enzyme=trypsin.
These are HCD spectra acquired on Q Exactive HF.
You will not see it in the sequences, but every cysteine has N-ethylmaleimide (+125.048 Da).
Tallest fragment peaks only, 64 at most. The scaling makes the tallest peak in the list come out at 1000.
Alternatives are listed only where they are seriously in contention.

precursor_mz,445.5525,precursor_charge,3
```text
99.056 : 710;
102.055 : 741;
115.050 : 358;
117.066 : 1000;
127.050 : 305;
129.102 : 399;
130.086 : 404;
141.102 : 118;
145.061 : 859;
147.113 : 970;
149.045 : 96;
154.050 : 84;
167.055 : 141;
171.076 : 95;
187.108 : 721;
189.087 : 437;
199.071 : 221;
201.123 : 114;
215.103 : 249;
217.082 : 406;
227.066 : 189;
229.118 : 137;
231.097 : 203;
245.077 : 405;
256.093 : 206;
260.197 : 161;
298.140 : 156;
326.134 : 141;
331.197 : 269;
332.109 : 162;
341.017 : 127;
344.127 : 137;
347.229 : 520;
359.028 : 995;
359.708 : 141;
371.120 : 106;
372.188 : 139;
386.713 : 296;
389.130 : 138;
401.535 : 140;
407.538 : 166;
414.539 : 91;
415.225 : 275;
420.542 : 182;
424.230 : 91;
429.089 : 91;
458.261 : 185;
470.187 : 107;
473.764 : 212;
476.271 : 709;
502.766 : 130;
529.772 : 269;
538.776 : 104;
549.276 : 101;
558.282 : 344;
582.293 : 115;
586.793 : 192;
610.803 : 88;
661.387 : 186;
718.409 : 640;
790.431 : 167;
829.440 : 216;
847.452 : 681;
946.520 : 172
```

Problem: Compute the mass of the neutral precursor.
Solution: 1333.636 Da, i.e. (m/z − 1.00728) × 3.

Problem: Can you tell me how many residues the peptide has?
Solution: Residues: 11.

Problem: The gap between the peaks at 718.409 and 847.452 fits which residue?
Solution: Peak-to-peak difference 129.043; matches glutamate (E), residue mass 129.043.

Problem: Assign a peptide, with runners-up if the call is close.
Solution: GSEDVEK[+114.0429]ESIK
ID confidence: 99%
Next best: none

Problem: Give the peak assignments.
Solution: E immonium at 102.055, a2 at 117.066, b2-H2O at 127.050, y1-H2O at 129.102, y1-NH3 at 130.086, b2 at 145.061, y1 at 147.113, int(DV-CO) at 187.108, int(SE-CO) at 189.087, int(SE-H2O) at 199.071, int(SI) at 201.123, int(DV) at 215.103, int(SE) at 217.082, int(ED-H2O) at 227.066, int(VE) at 229.118, int(ED) at 245.077, b3-H2O at 256.093, y2 at 260.197, int(SED) at 332.109, y3 at 347.229, y5++ at 359.708, b4-H2O at 371.120, int(EK[+114.0429]) at 372.188, b4 at 389.130, y6-H2O++ at 415.225, y6++ at 424.230, y4-H2O at 458.261, b5-H2O at 470.187, y7++ at 473.764, y4 at 476.271, y9-H2O++ at 586.793, y5 at 718.409, y6-H2O at 829.440, y6 at 847.452, y7 at 946.520

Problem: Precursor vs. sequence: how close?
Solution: The calculated m/z comes out at 445.5527, for an error of -0.3 ppm.